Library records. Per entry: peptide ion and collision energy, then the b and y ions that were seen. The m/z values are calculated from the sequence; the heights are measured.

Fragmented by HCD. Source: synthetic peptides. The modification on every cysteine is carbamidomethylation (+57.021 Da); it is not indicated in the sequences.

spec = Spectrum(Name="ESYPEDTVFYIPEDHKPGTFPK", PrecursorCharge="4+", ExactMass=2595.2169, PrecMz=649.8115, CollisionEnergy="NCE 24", m_z=[147.113,217.082,244.166,418.216,455.910,456.259,510.265,513.772,559.287,592.310,626.820,646.356,683.362,721.268,739.700,764.893,794.055,822.315,838.428,887.962,911.510,921.384,938.486,995.999,1068.452,1231.515,1252.632], y=[2,4,3,7,3,4,2,2,13,3,100,6,26,1,47,40,3,11,62,4,3,7,2,3,4,2,5], annotation=["y1+","b2+","y2+","y11+++","y12+++","y8++","y13+++","y9++","y14+++","y15+++","y11++","y6+","y12++","b6+","y19+++","y13++","y20+++","b7+","y14++","y15++","y8+","b8+","y16++","y17++","b9+","b10+","y11+"])

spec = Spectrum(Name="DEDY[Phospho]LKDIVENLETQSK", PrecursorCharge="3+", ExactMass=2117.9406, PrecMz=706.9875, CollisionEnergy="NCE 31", m_z=[147.113,234.145,245.077,360.104,463.251,592.294,603.133,705.378,716.217,819.421,937.943,948.463,959.339,1047.532,1072.423], y=[54,27,71,15,84,100,20,53,21,99,28,100,68,22,83], annotation=["y1+","y2+","b2+","b3+","y4+","y5+","b4+","y6+","b5+","y7+","y15++","y8+","b7+","y9+","b8+"])

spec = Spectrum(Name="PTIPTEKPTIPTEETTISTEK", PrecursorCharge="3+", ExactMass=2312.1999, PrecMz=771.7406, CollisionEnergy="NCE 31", m_z=[147.113,199.108,276.155,312.192,377.203,464.235,483.269,510.292,577.319,618.304,639.335,674.846,678.367,767.430,773.896,779.415,837.943,864.483,908.457,965.530,1001.515,1037.500,1058.057,1078.614,1138.547,1235.600,1348.684,1449.732,1546.785], y=[8,100,5,23,9,32,1,3,11,34,8,1,12,51,3,18,4,3,18,7,26,16,3,12,18,76,4,3,30], annotation=["y1+","b2+","y2+","b3+","y3+","y4+","b9++","b5+","y5+","y11++","b6+","y12++","y6+","b7+","y14++","y7+","y15++","b8+","y8+","b9+","y18++","y9+","y19++","b10+","y10+","y11+","y12+","y13+","y14+"])

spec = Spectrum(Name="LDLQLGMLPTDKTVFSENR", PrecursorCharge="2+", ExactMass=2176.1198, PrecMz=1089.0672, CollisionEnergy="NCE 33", m_z=[175.119,229.118,289.162,342.202,470.261,505.237,583.345,640.366,647.325,652.305,751.373,771.407,797.898,852.421,854.440,884.491,975.012,980.516,1196.591,1293.643,1406.727,1537.768,1594.789,1707.873], y=[4,10,11,14,19,7,8,7,12,13,7,16,9,9,15,8,12,26,4,100,20,4,16,2], annotation=["y1+","b2+","y2+","b3+","b4+","y4+","b5+","b6+","y11++","y5+","y6+","b7+","y14++","y7+","y15++","b8+","y17++","y8+","y10+","y11+","y12+","y13+","y14+","y15+"])

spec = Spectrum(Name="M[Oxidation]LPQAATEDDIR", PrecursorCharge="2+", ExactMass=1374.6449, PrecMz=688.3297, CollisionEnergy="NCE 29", m_z=[175.119,261.127,288.203,358.180,403.230,486.238,509.744,518.257,557.275,558.270,614.812,628.312,647.299,748.347,819.384,890.421,1018.480,1115.533,1228.617], y=[3,16,36,1,5,2,2,3,3,87,2,2,6,14,25,43,11,100,2], annotation=["y1+","b2+","y2+","b3+","y3+","b4+","y9++","y4+","b5+","y10++","y11++","b6+","y5+","y6+","y7+","y8+","y9+","y10+","y11+"])

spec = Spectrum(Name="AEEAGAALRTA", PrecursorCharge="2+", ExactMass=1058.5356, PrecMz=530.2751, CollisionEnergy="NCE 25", m_z=[191.103,201.087,330.130,330.195,347.204,365.714,401.167,430.235,435.227,458.188,460.288,485.751,494.757,529.225,531.325,600.262,602.362,659.383,713.346,730.421,859.463,869.448], y=[8,85,46,2,20,2,24,13,6,8,31,6,4,12,54,8,24,100,3,60,49,7], annotation=["y2+","b2+","b3+","y7++","y3+","y8++","b4+","y9++","b9++","b5+","y4+","b10++","y10++","b6+","y5+","b7+","y6+","y7+","b8+","y8+","y9+","b9+"])

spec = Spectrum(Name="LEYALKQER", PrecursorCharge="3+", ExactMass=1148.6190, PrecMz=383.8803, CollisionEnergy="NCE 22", m_z=[175.119,243.134,280.661,304.162,337.203,372.722,432.220,454.253,477.234,518.775,560.315,673.399,744.436], y=[3,19,3,2,8,16,8,100,1,51,5,4,2], annotation=["y1+","b2+","y4++","y2+","y5++","y6++","y3+","y7++","b4+","y8++","y4+","y5+","y6+"])

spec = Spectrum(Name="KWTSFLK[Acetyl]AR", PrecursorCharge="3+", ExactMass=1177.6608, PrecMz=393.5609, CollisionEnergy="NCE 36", m_z=[158.094,175.119,208.634,246.156,265.176,315.182,416.262,503.261,529.346,650.330,676.414,763.446], y=[5,32,3,38,2,7,100,10,45,6,4,1], annotation=["b2++","y1+","y3++","y2+","y4++","b2+","y3+","b4+","y4+","b5+","y5+","y6+"])

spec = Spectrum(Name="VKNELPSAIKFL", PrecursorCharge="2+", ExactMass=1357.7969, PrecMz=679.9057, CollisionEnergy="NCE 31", m_z=[132.102,228.171,279.170,342.214,407.265,420.235,471.256,520.349,566.324,584.340,614.358,630.372,678.419,775.471,839.462,888.555,952.546,1080.641,1131.641], y=[36,38,52,19,57,4,14,11,9,45,37,30,5,100,24,17,49,12,50], annotation=["y1+","b2+","y2+","b3+","y3+","b8++","b4+","y4+","y10++","b5+","b11++","y11++","y6+","y7+","b8+","y8+","b9+","b10+","y10+"])